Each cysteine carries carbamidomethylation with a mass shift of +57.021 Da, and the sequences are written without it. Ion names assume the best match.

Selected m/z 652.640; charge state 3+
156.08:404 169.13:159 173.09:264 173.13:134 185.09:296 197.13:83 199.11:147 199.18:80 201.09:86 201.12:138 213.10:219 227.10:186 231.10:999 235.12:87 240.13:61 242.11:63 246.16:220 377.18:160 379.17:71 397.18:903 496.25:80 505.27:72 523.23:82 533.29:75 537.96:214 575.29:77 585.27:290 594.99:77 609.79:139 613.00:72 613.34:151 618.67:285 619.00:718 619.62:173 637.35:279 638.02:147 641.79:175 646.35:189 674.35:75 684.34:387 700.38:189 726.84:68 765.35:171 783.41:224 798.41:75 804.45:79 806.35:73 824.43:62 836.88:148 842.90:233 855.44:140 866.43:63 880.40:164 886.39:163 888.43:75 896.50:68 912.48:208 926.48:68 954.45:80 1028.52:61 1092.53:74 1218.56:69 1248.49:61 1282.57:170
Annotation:
| m/z | ion |
|---|---|
| 156.08 | y1 +H |
| 213.10 | y2 +G |
| 397.18 | y4 +PS |
| 496.25 | y5 +V |
| 806.35 | y7 +YM[Oxidation] |
| 1282.57 | y11 |
| 641.79 | y11^2+ |
| 726.84 | y13^2+ +GL |
| 836.88 | y15^2+ +GY |
| 880.40 | y16^2+ +S |
| 619.62 | y17^3+ +P |
| 197.13 | b2 +VP |
| 674.35 | b7 |
| 379.17 | y4-18 |
| 1218.56 | y11-64 |
| 609.79 | y11-64^2+ |
| 169.13 | a2 |
| 646.35 | a7 |
| 242.11 | int(PSG) |
| 575.29 | int(PSGYGL) |
Plausible peptides:
#1 VPSGYGLPHQNYM[Oxidation]VPSGH, probability 99%
Formula: C87H126N24O26S
Monoisotopic mass: 1954.8996 Da
Matched intensity: 31%
Protein's organism: Mus musculus
Observed mass: 1954.898 Da
Order not fixed by the main ion series: G4-Y5, G6-L7, P8-N11, Y12-M13, P15-S16

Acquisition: Protease treatment was omitted before the peptides were measured. The peptides were measured on Q Exactive.